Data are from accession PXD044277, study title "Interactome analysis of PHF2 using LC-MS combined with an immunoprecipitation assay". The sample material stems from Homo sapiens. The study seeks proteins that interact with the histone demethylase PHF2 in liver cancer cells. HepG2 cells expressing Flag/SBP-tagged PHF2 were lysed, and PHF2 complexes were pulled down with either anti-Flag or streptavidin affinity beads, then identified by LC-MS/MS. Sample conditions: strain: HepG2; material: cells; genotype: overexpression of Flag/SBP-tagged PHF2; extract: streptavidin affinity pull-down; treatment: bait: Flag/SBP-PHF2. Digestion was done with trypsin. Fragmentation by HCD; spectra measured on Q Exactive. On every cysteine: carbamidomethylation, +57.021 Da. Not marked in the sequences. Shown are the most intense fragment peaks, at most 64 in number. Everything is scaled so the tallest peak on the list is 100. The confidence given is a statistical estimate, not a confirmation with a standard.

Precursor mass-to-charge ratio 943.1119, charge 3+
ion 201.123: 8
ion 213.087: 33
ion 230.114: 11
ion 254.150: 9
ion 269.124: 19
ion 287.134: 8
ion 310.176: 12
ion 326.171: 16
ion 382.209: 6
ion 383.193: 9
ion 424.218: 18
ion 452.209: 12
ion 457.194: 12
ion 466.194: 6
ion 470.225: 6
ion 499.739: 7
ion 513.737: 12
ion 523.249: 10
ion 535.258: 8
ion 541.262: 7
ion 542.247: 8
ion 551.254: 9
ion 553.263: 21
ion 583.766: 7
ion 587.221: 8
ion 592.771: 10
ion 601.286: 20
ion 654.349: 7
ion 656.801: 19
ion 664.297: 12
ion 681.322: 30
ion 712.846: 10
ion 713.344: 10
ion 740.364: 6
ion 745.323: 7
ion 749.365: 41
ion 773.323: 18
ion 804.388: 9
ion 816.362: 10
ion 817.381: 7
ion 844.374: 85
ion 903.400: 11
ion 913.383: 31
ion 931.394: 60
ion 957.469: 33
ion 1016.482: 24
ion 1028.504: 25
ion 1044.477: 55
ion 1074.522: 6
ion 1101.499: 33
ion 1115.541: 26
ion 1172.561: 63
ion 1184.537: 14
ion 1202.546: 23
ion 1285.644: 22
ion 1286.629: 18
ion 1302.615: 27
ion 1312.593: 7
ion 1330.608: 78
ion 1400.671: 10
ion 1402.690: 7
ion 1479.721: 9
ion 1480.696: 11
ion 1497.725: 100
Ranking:
#1 [Carbamyl]-AYHGDSVASLGTQPDLGSALYQENYK - favoured
Precursor neutral mass: 2826.314 Da
Matched peaks: int(SL) 201.123; int(PD) 213.087; int(TQ) 230.114; int(GTQ-H2O) 269.124; int(GTQ) 287.134; y2 310.176; int(PDL) 326.171; int(PDLG) 383.193; y3 424.218; b9-H2O^2 457.194; int(PDLGS) 470.225; b10-H2O^2 513.737; int(PDLGSA) 541.262; b11-H2O^2 542.247; b11^2 551.254; y4 553.263; b5 587.221; b12-H2O^2 592.771; b13-H2O^2 656.801; y5-NH3 664.297; y5 681.322; y13-H2O^2 740.364; a7 745.323; y13^2 749.365; b7 773.323; y14-H2O^2 804.388; a9 903.400; b9-H2O 913.383; b9 931.394; y7 957.469; a10 1016.482; y8 1028.504; b10 1044.477; b11 1101.499; y9 1115.541; y10 1172.561; b12-H2O 1184.537; b12 1202.546; y11 1285.644; a13 1302.615; b13-H2O 1312.593; b13 1330.608; y12 1400.671; y13-H2O 1479.721; y13-NH3 1480.696; y13 1497.725